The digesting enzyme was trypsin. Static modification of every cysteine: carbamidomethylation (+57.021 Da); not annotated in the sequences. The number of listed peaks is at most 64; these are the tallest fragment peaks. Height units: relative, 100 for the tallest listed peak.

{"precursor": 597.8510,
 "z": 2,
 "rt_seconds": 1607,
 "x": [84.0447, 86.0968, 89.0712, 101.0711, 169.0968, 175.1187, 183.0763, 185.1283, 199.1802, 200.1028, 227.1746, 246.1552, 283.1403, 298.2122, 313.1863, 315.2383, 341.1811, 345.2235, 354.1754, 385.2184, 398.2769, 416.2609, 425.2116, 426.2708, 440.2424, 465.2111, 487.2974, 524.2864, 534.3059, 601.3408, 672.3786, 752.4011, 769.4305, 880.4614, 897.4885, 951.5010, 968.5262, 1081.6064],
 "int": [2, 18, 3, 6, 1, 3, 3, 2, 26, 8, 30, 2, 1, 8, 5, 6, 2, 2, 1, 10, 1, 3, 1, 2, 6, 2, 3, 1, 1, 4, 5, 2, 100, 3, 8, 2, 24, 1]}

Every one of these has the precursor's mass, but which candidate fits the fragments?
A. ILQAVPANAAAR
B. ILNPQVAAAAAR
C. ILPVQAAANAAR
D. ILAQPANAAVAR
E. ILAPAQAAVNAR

D (ILAQPANAAVAR).

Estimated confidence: 99%
Peaks accounted for:
* 175.1187 = y1
* 246.1552 = y2
* 345.2235 = y3
* 416.2609 = y4
* 487.2974 = y5
* 601.3408 = y6
* 672.3786 = y7
* 769.4305 = y8
* 385.2184 = y8^2
* 897.4885 = y9
* 968.5262 = y10
* 1081.6064 = y11
* 227.1746 = b2
* 298.2122 = b3
* 426.2708 = b4
* 752.4011 = y8-NH3
* 880.4614 = y9-NH3
* 951.5010 = y10-NH3
* 199.1802 = a2
* 398.2769 = a4
* 169.0968 = int. PA
* 185.1283 = int. LA
* 200.1028 = int. AQ
* 283.1403 = int. PAN
* 313.1863 = int. LAQ
* 354.1754 = int. PANA
* 425.2116 = int. PANAA
* 84.0447 = imm Q-NH3
* 86.0968 = imm L/I
* 101.0711 = imm Q